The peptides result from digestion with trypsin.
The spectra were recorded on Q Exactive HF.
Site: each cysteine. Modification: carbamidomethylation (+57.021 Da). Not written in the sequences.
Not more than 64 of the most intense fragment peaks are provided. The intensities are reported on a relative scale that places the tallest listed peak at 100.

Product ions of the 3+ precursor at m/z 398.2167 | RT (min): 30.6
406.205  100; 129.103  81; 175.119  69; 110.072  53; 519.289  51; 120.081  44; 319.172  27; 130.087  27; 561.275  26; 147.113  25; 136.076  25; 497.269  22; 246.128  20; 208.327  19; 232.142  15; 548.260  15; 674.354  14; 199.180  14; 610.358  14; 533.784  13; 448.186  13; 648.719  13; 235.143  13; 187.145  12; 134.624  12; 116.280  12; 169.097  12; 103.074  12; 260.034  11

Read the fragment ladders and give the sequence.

A neutral mass of 1191.628 Da follows from the precursor at m/z 398.2167 with charge 3+.

y series, C-terminal end first, starting from the mass of water plus a proton (19.018):
y1 175.119: +156.101 = R
y2 232.142: +57.023 = G
y3 319.172: +87.030 = S
y4 406.205: +87.033 = S
y5 519.289: +113.084 = L/I
Step from the last y ion to MH+: 673.35 = a gap that this step does not resolve

b series (read from the N-terminus; start 1.007, a proton):
b? 448.186: +447.179 = a gap that this step does not resolve
b? 561.275: +113.089 = L/I
b? 674.354: +113.079 = L/I

What the steps support is <447.179>LLLSSGR; they leave the rest open. I and L are not distinguished.

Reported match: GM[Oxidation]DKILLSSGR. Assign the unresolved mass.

GM[Oxidation]DK weighs 447.179, for the gap of 447.179.
The peptide's calculated mass is 1191.628 Da.

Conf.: 0.99
Ions assigned: 175.119: y1, 232.142: y2, 319.172: y3, 406.205: y4, 448.186: b4, 497.269: b5-CH4SO, 519.289: y5, 561.275: b5, 610.358: b6-CH4SO, 674.354: b6